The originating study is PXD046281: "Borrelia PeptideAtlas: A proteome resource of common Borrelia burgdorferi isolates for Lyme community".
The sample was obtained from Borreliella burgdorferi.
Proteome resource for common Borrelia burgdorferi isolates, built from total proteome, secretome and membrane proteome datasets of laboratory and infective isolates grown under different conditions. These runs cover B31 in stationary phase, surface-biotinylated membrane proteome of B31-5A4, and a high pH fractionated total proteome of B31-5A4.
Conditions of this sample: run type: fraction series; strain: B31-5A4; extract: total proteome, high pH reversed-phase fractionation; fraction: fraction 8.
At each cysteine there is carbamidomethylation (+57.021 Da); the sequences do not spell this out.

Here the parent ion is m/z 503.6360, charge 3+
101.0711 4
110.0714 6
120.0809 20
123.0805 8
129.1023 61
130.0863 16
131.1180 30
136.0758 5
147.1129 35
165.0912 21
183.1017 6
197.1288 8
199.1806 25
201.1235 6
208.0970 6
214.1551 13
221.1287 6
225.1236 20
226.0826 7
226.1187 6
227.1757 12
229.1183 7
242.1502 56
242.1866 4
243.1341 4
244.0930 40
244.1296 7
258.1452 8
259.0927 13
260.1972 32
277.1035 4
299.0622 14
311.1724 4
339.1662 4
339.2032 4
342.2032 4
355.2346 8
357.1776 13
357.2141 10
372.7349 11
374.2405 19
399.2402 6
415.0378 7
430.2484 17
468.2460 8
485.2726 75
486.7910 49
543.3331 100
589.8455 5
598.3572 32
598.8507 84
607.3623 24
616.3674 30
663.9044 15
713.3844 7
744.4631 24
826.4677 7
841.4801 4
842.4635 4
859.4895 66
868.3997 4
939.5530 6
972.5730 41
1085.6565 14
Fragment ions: -
Assignment: unassigned
Observed mass: 1507.886 Da